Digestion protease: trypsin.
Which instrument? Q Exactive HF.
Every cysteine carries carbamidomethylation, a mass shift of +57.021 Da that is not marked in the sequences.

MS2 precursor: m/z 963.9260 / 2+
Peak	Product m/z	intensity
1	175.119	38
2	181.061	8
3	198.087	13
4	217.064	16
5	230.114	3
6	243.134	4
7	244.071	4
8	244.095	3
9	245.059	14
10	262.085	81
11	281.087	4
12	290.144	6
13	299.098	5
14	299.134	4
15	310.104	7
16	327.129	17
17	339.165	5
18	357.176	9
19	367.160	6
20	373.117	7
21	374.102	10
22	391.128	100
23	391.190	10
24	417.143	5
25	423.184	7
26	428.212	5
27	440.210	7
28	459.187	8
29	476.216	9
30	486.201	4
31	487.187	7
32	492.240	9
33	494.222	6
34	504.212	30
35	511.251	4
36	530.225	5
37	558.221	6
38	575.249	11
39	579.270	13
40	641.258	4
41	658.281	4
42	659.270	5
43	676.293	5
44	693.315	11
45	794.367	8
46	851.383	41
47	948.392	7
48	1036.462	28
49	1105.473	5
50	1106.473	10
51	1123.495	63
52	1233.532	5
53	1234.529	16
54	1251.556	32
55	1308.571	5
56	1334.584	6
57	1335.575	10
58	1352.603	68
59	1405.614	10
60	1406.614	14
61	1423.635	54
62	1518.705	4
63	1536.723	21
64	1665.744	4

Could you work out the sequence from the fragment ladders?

Precursor at m/z 963.9260 and 2+, hence neutral mass 1925.837 Da.

The y-ion series, read from the C-terminus, with a start of 19.018 (water plus a proton):
y1 175.119: +156.101 = R
y2 290.144: +115.025 = D
y3 391.190: +101.046 = T
y4 492.240: +101.050 = T
y5 579.270: +87.030 = S
y6 693.315: +114.045 = N
y7 794.367: +101.052 = T
y8 851.383: +57.016 = G
y10 1036.462: +185.079 = a gap, perhaps A + N, or G + Q
y11 1123.495: +87.033 = S
y12 1251.556: +128.061 = Q
y13 1352.603: +101.047 = T
y14 1423.635: +71.032 = A
y15 1536.723: +113.088 = L/I
Remainder from the last y ion to MH+: 390.12 = residues left unassigned

b ladder from the N-terminus, baseline proton = 1.007:
b2 262.085: +261.078 = a gap, perhaps C(+57.02) + T, or M(+15.99) + N
b3 391.128: +129.043 = E
b4 504.212: +113.084 = L/I
b5 575.249: +71.037 = A
b6 676.293: +101.044 = T
b(n) 1234.529: +558.236 = residues left unassigned

Partial sequence: [261.078 Da]ELATQS[185.079 Da]GTNSTTDR. L stands for leucine or isoleucine, which have the same mass.

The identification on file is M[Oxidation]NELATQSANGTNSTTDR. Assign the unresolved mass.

261.078 Da is M[Oxidation]N, whose residues add up to 261.078.
185.079 Da is AN, whose residues add up to 185.080.
Total: 1925.838 Da calculated, 1925.837 Da from the precursor.

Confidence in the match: highly likely
Peak annotations: y1 (175.119) | y2 (290.144) | y3 (391.190) | y4 (492.240) | y5 (579.270) | y6 (693.315) | y7 (794.367) | y8 (851.383) | y10 (1036.462) | y11 (1123.495) | y12 (1251.556) | y13 (1352.603) | y14 (1423.635) | y15 (1536.723) | b2 (262.085) | b3 (391.128) | b4 (504.212) | b5 (575.249) | b6 (676.293) | b12 (1234.529) | y9-NH3 (948.392) | y11-H2O (1105.473) | y11-NH3 (1106.473) | y12-H2O (1233.532) | y13-H2O (1334.584) | y13-NH3 (1335.575) | y14-H2O (1405.614) | y14-NH3 (1406.614) | y15-H2O (1518.705) | b2-CH4SO (198.087) | b2-NH3 (245.059) | b3-CH4SO (327.129) | b3-H2O (373.117) | b3-NH3 (374.102) | b4-CH4SO (440.210) | b4-H2O (486.201) | b4-NH3 (487.187) | b5-CH4SO (511.251) | b5-NH3 (558.221) | b6-H2O (658.281) | b6-NH3 (659.270) | a4 (476.216) | int. TQ (230.114) | int. EL (243.134) | int. NE (244.095) | int. NEL-H2O (339.165) | int. NEL (357.176) | int. NELA (428.212)